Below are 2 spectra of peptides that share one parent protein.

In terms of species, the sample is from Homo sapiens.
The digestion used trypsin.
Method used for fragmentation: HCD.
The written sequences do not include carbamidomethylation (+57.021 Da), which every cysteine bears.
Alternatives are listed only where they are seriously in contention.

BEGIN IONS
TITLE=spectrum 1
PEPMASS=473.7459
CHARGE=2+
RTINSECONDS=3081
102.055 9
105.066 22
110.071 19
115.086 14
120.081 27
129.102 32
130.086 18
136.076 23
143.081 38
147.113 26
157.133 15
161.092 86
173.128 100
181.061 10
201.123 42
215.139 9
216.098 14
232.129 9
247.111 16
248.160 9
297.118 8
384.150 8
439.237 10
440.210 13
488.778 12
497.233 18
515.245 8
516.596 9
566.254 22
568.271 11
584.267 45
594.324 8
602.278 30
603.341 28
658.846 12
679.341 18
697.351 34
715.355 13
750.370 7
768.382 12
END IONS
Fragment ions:
y2 161.09
y3 232.13
b2 201.12
b6 515.25
b7 602.28
b8 715.36
y2-H2O 143.08
b5-H2O 440.21
b6-H2O 497.23
b7-H2O 584.27
b8-H2O 697.35
b9-H2O 768.38
a2 173.13
internal-AGS 216.10
imm(E) 102.06
Best hit: TVEGAGSIAAA, 99%

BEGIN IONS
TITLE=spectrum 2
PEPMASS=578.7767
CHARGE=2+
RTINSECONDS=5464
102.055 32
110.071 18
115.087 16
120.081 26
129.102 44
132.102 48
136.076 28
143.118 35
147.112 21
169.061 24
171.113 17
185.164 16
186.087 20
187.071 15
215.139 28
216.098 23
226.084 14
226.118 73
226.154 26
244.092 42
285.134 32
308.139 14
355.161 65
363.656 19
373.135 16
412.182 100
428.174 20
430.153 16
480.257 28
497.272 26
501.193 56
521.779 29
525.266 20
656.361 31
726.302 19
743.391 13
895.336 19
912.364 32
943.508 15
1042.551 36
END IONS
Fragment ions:
y1 132.10
y6 656.36
b2 244.09
b3 373.14
b4 430.15
b5 501.19
b7 726.30
b9 912.36
b2-H2O 226.08
b9-NH3 895.34
a2 216.10
internal-GAP 226.12
internal-PQE 355.16
internal-PQEG 412.18
internal-PQEGI 525.27
imm(E) 102.06
Best hit: NEEGAPQEGIL, 99%

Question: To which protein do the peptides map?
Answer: Alpha-synuclein (SNCA, P37840).

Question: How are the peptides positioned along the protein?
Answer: TVEGAGSIAAA (81-91), NEEGAPQEGIL (103-113).

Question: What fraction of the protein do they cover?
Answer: covered=22; length=140 residues; coverage=16%